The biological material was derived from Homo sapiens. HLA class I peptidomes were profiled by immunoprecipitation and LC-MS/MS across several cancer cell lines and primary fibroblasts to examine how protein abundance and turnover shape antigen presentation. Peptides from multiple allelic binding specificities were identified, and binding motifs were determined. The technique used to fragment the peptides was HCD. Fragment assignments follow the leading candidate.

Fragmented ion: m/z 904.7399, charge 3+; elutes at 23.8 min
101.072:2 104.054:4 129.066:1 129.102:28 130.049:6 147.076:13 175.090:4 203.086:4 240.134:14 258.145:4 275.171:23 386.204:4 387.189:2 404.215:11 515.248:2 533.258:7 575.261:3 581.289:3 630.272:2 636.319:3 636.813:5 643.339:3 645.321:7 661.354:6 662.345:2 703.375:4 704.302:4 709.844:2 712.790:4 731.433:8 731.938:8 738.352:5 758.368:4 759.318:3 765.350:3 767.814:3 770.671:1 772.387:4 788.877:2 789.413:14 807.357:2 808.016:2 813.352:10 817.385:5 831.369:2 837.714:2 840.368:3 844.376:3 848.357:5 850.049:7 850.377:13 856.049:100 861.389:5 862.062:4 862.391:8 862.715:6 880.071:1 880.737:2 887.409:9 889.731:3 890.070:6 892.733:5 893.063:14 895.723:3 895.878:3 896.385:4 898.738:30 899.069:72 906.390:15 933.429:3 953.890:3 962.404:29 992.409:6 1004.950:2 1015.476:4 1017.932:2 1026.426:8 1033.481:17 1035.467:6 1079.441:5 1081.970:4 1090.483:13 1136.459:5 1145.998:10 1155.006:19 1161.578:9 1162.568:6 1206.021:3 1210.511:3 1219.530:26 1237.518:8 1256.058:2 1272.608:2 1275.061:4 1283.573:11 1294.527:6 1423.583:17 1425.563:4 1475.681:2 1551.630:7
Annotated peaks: y1 147.076, y2 275.171, y3 404.215, y4 533.258, y5 661.354, y6 789.413, y8 1033.481, y9 1161.578, y9 2+ 581.289, y10 2+ 645.321, y11 2+ 709.844, y12 1475.681, y12 2+ 738.352, y13 2+ 788.877, y14 2+ 817.385, y19 2+ 1004.950, b2 203.086, b5 575.261, b6 704.302, b8 848.357, b10 992.409, b11 1079.441, b12 1136.459, b13 1237.518, b14 1294.527, b15 1423.583, b16 1551.630, b17 2+ 840.368, b19 2+ 962.404, b20 2+ 1026.426, b21 2+ 1090.483, b22 2+ 1155.006, b23 2+ 1219.530, b24 2+ 1283.573, y1-H2O 129.066, y1-NH3 130.049, y2-NH3 258.145, y3-H2O 386.204, y3-NH3 387.189, y4-H2O 515.248, y5-H2O 643.339, y6-NH3 772.387, y7-NH3 887.409, y8-H2O 1015.476, y10-NH3 1272.608, y10-H2O 2+ 636.319, y10-NH3 2+ 636.813, b16-NH3 2+ 767.814, b17-H2O 2+ 831.369, b18-H2O 2+ 895.878, b18-NH3 2+ 896.385, b19-NH3 2+ 953.890, b20-NH3 2+ 1017.932, b21-NH3 2+ 1081.970, b22-H2O 2+ 1145.998, b23-H2O 2+ 1210.511, b24-NH3 2+ 1275.061, a2 175.090, precursor-H2O 3+ 898.738, precursor-NH3 3+ 899.069, immonium Q 101.072, immonium M 104.054
Possible peptides:
- MASEREGSGSSGTGEQKEDQKEEKQ (confident)
PTMs: none
Calculated monoisotopic mass: 2711.1940 Da
Source protein: Stress-70 protein, mitochondrial (HSPA9, P38646)
Protein positions: 655-679
Neutral mass: 2711.198 Da
Residues the ladder does not order: M1-A2, S3-R5, G7-S8, G9-S10, E18-D19